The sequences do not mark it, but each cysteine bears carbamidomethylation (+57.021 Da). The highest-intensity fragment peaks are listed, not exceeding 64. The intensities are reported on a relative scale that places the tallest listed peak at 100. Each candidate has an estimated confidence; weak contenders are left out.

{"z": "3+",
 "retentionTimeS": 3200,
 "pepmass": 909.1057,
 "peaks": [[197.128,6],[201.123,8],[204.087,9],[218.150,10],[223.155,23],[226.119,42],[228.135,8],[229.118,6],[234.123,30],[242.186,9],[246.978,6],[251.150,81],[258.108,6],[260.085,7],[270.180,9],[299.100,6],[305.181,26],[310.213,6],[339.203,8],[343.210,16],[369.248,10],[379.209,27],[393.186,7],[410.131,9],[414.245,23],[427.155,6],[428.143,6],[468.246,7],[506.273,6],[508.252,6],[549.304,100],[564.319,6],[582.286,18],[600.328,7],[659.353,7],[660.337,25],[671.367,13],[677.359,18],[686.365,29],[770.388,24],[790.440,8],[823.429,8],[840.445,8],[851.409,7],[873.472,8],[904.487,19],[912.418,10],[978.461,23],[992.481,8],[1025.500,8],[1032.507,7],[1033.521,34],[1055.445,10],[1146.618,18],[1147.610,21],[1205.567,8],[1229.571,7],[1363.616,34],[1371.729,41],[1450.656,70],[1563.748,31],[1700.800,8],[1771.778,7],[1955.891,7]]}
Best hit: LHQEYVPSAHLSGTCTCLAWAPAR
Confidence in the match: very strong
Runners-up: none in contention
Chemical formula: C119H181N35O35S2
Calculated monoisotopic mass: 2724.2901 Da
Share of listed intensity explained: 40%
Bonds covered: 13 of 23
Protein: WD repeat-containing protein 43 (WDR43, Q15061)
Position in protein: 48-71
Order taken from the database: L1-H2, Y5-V6, P7-A9, G13-T14, C15-L18, P22-R24
Marked peaks: a2 = 223.155, b2 = 251.150, y3 = 343.210, b3 = 379.209, internal PSAH = 393.186, y4 = 414.245, internal PSAHL = 506.273, b4 = 508.252, y5 = 600.328, y6 = 671.367, b6 = 770.388, y18 2+ = 978.461, b9 = 1025.500, y10 = 1205.567, y22-NH3 2+ = 1229.571, y12 = 1363.616, y13 = 1450.656, y14 = 1563.748, y15 = 1700.800, y18 = 1955.891
Apparently also in the isolation window: GQDGSPQIENIQPFSAK (2+), giving y2 = 218.150, y3 = 305.181, y5 = 549.304, y6 = 677.359, y7 = 790.440, y8 = 904.487, y10 = 1146.618, y12 = 1371.729

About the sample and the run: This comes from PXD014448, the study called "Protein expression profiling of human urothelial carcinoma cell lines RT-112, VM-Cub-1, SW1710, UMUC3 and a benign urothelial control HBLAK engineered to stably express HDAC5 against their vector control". Sample source (organism): Homo sapiens. Sample conditions: strain: SW1710; material: cultured cells; genotype: empty vector control; health: urothelial carcinoma; medium: DMEM GlutaMAX with 10% fetal calf serum. Digestion enzyme: trypsin. Mass spectrometer: Q Exactive. Fragmentation method: HCD.